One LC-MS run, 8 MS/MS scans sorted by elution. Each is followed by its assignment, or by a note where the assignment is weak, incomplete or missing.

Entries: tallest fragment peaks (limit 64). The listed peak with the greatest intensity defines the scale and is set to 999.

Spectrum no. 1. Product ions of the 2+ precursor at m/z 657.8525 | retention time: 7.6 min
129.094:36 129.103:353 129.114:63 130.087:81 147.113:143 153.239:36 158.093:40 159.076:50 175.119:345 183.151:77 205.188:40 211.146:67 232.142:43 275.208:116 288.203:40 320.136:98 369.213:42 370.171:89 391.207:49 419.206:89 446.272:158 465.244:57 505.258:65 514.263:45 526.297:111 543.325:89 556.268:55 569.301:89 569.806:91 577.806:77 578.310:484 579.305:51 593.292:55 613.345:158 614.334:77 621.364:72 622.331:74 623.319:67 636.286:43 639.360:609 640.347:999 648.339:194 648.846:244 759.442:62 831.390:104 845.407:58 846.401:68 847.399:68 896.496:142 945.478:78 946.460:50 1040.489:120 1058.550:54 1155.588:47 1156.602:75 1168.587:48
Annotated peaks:
| m/z | ion |
|---|---|
| 129.103 | y1-H2O |
| 130.087 | y1-NH3 |
| 147.113 | y1 |
| 275.208 | y2 |
| 320.136 | b3 |
| 391.207 | a4 |
| 419.206 | b4 |
| 556.268 | b5 |
| 648.846 | p-H2O^2 |
| 759.442 | y7 |
| 896.496 | y8 |
| 1040.489 | b10 |
| 1168.587 | b11 |
Candidates: {"[Gln->pyro-Glu]-QAHVHIENGAKK": 0.90}
Error: +4.9 ppm; Intensity explained: 23%; Protein: Glyceraldehyde-3-phosphate dehydrogenase (gap-1, Q72EL3); Position in protein: 108-119

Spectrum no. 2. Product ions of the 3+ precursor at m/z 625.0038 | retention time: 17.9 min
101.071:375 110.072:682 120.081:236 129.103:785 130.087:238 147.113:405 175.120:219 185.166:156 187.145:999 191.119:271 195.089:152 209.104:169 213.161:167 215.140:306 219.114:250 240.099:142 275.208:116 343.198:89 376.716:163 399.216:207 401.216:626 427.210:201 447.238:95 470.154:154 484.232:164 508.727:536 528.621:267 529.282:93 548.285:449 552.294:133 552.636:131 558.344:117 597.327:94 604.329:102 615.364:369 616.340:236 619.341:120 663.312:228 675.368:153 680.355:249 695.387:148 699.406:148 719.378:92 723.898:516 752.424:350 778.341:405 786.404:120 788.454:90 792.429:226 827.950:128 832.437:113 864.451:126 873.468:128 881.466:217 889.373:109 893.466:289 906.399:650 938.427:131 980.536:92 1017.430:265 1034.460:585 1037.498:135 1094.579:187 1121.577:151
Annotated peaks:
| m/z | ion |
|---|---|
| 110.072 | immonium H |
| 120.081 | immonium F |
| 129.103 | y1-H2O |
| 130.087 | y1-NH3 |
| 147.113 | y1 |
| 191.119 | a2 |
| 219.114 | b2 |
| 275.208 | y2 |
| 376.716 | y6^2 |
| 399.216 | a4 |
| 427.210 | b4 |
| 447.238 | b9^2 |
| 484.232 | b5 |
| 528.621 | y14^3 |
| 558.344 | y4 |
| 597.327 | y10^2 |
| 615.364 | y5 |
| 680.355 | b7 |
| 695.387 | y12^2 |
| 723.898 | y13^2 |
| 752.424 | y6 |
| 792.429 | y14^2 |
| 827.950 | y15^2 |
| 881.466 | y7 |
| 893.466 | b9 |
| 980.536 | y8 |
| 1094.579 | y9 |
| 1121.577 | b11 |
Candidates: {"AFAHGPVVNVEHGPWKK": 0.99}
Error: +5.4 ppm; Intensity explained: 45%; Protein: Peptidase, M16 family (DVU_1430, Q72C54); Position in protein: 248-264
Probable co-eluting peptide: TLQQDDFPER/2 at m/z 624.80, with y1 175.120, b2 215.140, b3 343.198, y3 401.216, y4 548.285, y5 663.312, y6 778.341, y7 906.399, y8 1034.460

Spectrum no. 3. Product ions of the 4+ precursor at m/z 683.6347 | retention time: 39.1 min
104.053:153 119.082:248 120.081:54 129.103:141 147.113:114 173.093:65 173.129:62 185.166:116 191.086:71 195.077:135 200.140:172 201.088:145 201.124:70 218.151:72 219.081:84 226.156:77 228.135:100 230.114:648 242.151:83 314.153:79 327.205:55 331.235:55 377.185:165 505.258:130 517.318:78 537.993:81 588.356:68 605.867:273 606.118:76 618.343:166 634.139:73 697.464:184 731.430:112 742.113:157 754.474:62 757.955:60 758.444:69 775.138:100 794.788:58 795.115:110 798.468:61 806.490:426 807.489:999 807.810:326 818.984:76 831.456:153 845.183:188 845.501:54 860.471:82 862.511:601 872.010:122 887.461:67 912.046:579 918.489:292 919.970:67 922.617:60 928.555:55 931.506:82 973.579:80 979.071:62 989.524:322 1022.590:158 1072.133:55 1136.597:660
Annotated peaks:
| m/z | ion |
|---|---|
| 104.053 | immonium M |
| 129.103 | y1-H2O |
| 147.113 | y1 |
| 191.086 | a2 |
| 219.081 | b2 |
| 314.153 | b3-H2O |
| 537.993 | y15^3 |
| 697.464 | y7 |
| 757.955 | y14^2 |
| 806.490 | y15^2 |
| 872.010 | y16^2 |
| 922.617 | y9 |
| 928.555 | y17^2 |
| 979.071 | y18^2 |
| 1022.590 | y19^2 |
| 1072.133 | y20^2 |
Candidates: {"MSLQEVSTLMPHDLINPKPVAAVLK": 0.90}
Error: +10.4 ppm; Intensity explained: 18%; Protein: DNA-directed RNA polymerase subunit beta (rpoB, Q727C7); Position in protein: 479-503
Probable co-eluting peptide: TQFASGWAWLAK/2 at m/z 683.36, with y2 218.151, b2 230.114, y3 331.235, b3 377.185, y4 517.318, y5 588.356, y7 831.456, y8 918.489, y9 989.524, y10 1136.597

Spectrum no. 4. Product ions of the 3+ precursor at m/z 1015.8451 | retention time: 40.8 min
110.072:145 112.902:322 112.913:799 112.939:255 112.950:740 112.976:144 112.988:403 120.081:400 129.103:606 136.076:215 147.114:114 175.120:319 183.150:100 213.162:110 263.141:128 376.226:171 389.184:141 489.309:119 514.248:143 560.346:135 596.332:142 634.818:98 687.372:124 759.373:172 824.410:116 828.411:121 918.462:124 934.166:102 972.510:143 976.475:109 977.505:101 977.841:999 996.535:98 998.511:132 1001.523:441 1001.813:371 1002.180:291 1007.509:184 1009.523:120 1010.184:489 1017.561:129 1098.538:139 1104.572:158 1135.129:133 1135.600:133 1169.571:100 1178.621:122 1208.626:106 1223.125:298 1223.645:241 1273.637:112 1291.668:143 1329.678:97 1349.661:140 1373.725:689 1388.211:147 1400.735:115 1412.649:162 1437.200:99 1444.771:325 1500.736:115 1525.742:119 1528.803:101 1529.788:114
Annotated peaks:
| m/z | ion |
|---|---|
| 120.081 | immonium F |
| 136.076 | immonium Y |
| 175.120 | y1 |
| 514.248 | b9^2 |
| 596.332 | y5-NH3 |
| 634.818 | b12^2 |
| 759.373 | y12^2 |
| 824.410 | y13-NH3^2 |
| 977.505 | y25^3 |
| 1001.523 | y17-NH3^2 |
| 1010.184 | p-NH3^3 |
| 1098.538 | b10 |
| 1349.661 | b24-NH3^2 |
| 1500.736 | y12-NH3 |
| 1528.803 | b14 |
Candidates: {"DRTQTPEQAAIGLFPNWSYAWPANRR": 0.60, "anything else": 0.40}

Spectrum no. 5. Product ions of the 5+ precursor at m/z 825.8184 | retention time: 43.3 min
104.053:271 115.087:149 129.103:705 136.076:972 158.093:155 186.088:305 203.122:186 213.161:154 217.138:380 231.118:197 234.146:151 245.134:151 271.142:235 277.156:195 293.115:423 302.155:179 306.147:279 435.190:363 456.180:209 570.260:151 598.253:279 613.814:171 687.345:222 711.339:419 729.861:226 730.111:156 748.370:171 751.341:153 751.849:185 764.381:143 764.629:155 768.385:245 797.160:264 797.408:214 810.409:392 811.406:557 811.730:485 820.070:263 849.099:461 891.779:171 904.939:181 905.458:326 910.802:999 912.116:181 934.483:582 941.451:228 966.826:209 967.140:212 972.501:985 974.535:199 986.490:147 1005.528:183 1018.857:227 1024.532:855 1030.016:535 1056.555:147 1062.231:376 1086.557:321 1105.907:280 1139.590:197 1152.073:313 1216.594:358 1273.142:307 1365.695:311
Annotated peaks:
| m/z | ion |
|---|---|
| 104.053 | immonium M |
| 115.087 | a2 |
| 129.103 | y1-H2O |
| 136.076 | immonium Y |
| 234.146 | y2 |
| 271.142 | int(GVN) |
| 302.155 | int(MLG) |
| 306.147 | b3 |
| 435.190 | b4 |
| 456.180 | int(YEY) |
| 570.260 | a5 |
| 598.253 | b5 |
| 711.339 | b6 |
| 748.370 | y7 |
| 768.385 | y21^3 |
| 810.409 | b7 |
| 811.406 | y22^3 |
| 849.099 | y23^3 |
| 891.779 | y24^3 |
| 910.802 | y25^3 |
| 934.483 | y26^3 |
| 941.451 | b8 |
| 986.490 | y18^2 |
| 1018.857 | b28^3 |
| 1030.016 | y19^2 |
| 1086.557 | y20^2 |
| 1105.907 | y31^3 |
| 1152.073 | y21^2 |
| 1216.594 | y22^2 |
| 1273.142 | y23^2 |
| 1365.695 | y25^2 |
Candidates: {"AAYEYLVMLGVNAGQLEMISYGKERPAVEGHGEAAWSK": 0.90}
Error: +10.2 ppm; Intensity explained: 55%; Protein: Peptidoglycan-associated lipoprotein (pal, Q726K3); Position in protein: 120-157

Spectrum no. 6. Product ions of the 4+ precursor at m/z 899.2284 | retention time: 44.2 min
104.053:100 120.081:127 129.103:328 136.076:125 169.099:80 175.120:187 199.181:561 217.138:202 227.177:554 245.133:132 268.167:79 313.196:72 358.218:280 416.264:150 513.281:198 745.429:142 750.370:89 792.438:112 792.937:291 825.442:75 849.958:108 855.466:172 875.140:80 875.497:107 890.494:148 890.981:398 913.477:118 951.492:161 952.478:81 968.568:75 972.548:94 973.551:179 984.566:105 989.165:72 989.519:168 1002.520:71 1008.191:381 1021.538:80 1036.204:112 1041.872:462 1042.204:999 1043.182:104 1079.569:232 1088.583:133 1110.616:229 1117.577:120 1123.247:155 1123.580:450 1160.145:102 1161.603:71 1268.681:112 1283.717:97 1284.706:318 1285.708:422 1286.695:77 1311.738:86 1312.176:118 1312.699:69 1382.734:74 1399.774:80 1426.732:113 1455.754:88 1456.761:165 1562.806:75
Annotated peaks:
| m/z | ion |
|---|---|
| 104.053 | immonium M |
| 120.081 | immonium F |
| 136.076 | immonium Y |
| 175.120 | y1 |
| 199.181 | a2 |
| 227.177 | b2 |
| 358.218 | b3 |
| 745.429 | y13^2 |
| 875.497 | y15^2 |
| 951.492 | y25^3 |
| 984.566 | y17^2 |
| 989.165 | y26^3 |
| 1008.191 | y27^3 |
| 1041.872 | y28^3 |
| 1042.204 | y28^3+i |
| 1079.569 | y29^3 |
| 1088.583 | b30^3 |
| 1110.616 | y19^2 |
| 1123.247 | y30^3 |
| 1123.580 | y30^3+i |
| 1160.145 | y20^2 |
| 1426.732 | y25^2 |
Candidates: {"IIMLTGLDDSSEVHDAFFLGEATSYIVKPIRR": 0.90}
Error: +6.8 ppm; Intensity explained: 50%; Protein: Response regulator (DVU_1427, Q72C57); Position in protein: 87-118

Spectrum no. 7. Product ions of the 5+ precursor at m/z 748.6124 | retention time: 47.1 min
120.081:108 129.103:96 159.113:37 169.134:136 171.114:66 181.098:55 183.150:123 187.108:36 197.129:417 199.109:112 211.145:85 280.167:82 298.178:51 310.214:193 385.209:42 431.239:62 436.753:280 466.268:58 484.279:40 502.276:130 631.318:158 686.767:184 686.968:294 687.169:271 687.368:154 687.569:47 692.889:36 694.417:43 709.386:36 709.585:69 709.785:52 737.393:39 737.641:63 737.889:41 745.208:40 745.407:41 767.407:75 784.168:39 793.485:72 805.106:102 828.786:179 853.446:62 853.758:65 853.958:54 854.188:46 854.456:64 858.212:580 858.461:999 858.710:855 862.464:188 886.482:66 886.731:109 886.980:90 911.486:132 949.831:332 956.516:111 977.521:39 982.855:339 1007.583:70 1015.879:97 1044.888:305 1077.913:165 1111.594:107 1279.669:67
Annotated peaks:
| m/z | ion |
|---|---|
| 120.081 | immonium F |
| 159.113 | int(VS-CO) |
| 169.134 | a2 |
| 171.114 | int(GL) |
| 181.098 | int(PT-H2O) |
| 183.150 | int(PI-CO) |
| 187.108 | int(VS) |
| 197.129 | b2 |
| 199.109 | int(PT) |
| 211.145 | int(PI) |
| 280.167 | int(PTV-H2O) |
| 298.178 | int(PTV) |
| 310.214 | b3 |
| 385.209 | int(PTVS) |
| 431.239 | y4 |
| 436.753 | y8^2 |
| 484.279 | int(PTVSV) |
| 502.276 | y5 |
| 631.318 | y6 |
| 686.767 | y32^5 |
| 686.968 | y32^5+i |
| 687.169 | y32^5+2i |
| 687.368 | y32^5+3i |
| 692.889 | y13^2 |
| 694.417 | b7 |
| 709.386 | y33^5 |
| 709.585 | y33^5+i |
| 709.785 | y33^5+2i |
| 745.208 | p-NH3^5 |
| 745.407 | p-NH3^5+i |
| 767.407 | y21^3 |
| 793.485 | b8 |
| 805.106 | y22^3 |
| 828.786 | y23^3 |
| 858.461 | y16^2 |
| 862.464 | y24^3 |
| 911.486 | y25^3 |
| 949.831 | y26^3 |
| 956.516 | b27^3 |
| 982.855 | y27^3 |
| 1007.583 | b10 |
| 1015.879 | y28^3 |
| 1044.888 | y29^3 |
| 1077.913 | y30^3 |
| 1111.594 | y31^3 |
Candidates: {"VPIPTVSVVDFTAILERDATTEGLRADLKEAAQGR": 0.99}
Error: +8.1 ppm; Intensity explained: 73%; Protein: Glyceraldehyde-3-phosphate dehydrogenase (gap-1, Q72EL3); Position in protein: 237-271

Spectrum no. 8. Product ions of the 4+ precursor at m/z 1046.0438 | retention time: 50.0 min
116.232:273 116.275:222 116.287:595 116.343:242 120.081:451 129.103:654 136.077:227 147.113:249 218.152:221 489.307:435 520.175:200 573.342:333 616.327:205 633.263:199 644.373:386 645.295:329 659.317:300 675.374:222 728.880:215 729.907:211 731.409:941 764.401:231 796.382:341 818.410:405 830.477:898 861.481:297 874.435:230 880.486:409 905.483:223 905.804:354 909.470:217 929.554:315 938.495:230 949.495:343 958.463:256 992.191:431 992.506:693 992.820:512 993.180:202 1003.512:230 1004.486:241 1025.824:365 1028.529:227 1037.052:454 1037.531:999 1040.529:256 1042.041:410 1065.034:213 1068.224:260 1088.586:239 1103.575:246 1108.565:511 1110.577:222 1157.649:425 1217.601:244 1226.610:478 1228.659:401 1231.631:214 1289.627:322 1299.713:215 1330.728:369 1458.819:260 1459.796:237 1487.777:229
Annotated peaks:
| m/z | ion |
|---|---|
| 120.081 | immonium F |
| 136.077 | immonium Y |
| 616.327 | b11^2 |
| 659.317 | y5 |
| 728.880 | b14-H2O^2 |
| 764.401 | b15-H2O^2 |
| 796.382 | y6 |
| 905.483 | b25^3 |
| 909.470 | y7 |
| 992.191 | b27^3 |
| 1037.531 | y9 |
| 1042.041 | b20-H2O^2 |
| 1103.575 | b9 |
| 1108.565 | y10 |
| 1217.601 | y21-H2O^2 |
| 1226.610 | y21^2 |
| 1231.631 | b11 |
| 1487.777 | b27^2 |
Candidates: {"LLDRFEETVAGAATALAPHHISHYLMEVAGALHSYYAR": 0.90}
Error: +12.1 ppm; Intensity explained: 28%; Protein: Arginine--tRNA ligase (argS, Q72CN5); Position in protein: 473-510

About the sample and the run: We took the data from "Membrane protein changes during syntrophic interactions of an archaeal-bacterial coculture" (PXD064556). Species in the dataset: Nitratidesulfovibrio vulgaris str. Hildenborough and Methanococcus maripaludis S2. Conditions of this sample: material: whole cells; medium: CCMA medium, anaerobic, 37 °C; time: stationary phase. Protease: trypsin. MS2 spectra: HCD, acquired on Orbitrap Exploris 480.